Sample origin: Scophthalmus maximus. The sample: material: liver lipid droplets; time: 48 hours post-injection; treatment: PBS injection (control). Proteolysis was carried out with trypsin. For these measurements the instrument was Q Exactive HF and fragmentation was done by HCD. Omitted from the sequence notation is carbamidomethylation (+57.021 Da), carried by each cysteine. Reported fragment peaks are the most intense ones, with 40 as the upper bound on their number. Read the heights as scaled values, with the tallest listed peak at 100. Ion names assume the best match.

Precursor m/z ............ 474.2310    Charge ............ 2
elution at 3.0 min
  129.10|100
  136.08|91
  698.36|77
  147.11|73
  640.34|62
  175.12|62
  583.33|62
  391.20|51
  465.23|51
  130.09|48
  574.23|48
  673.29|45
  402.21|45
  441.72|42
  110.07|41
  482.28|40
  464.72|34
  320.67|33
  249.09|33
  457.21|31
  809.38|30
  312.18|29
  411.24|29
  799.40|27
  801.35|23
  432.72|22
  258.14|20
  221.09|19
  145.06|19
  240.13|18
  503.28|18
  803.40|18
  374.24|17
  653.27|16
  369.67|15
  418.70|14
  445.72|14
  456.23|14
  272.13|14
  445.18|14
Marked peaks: 147.11 [y(1) +K], 374.24 [y(3) +VQ], 503.28 [y(4) +E], 640.34 [y(5) +H], 320.67 [y(5)++], 803.40 [y(6) +Y], 402.21 [y(6)++], 445.72 [y(7)++ +S], 145.06 [b(2) +GS], 445.18 [b(4) +YH], 574.23 [b(5) +E], 673.29 [b(6) +V], 801.35 [b(7) +Q], 129.10 [y(1)-H2O], 130.09 [y(1)-NH3], 258.14 [y(2)-NH3], 465.23 [prec-H2O++], 110.07 [immonium H], 136.08 [immonium Y]
Plausible peptides: {"GSYHEVQK": "firm"}
Mods: none
Chemical formula: C41H62N12O14
Precursor error: -3.6 ppm
Share of listed intensity explained: 53%
Backbone bonds with an ion: 7 of 7
Neutral mass: 946.447 Da
Further peaks fit a co-eluting peptide: M[+15.9949]TDTAVHR/2 at m/z 473.72, with 175.12 [y(1)], 249.09 [b(2)], 312.18 [y(2)], 411.24 [y(3)], 482.28 [y(4)], 583.33 [y(5)], 698.36 [y(6)], 799.40 [y(7)]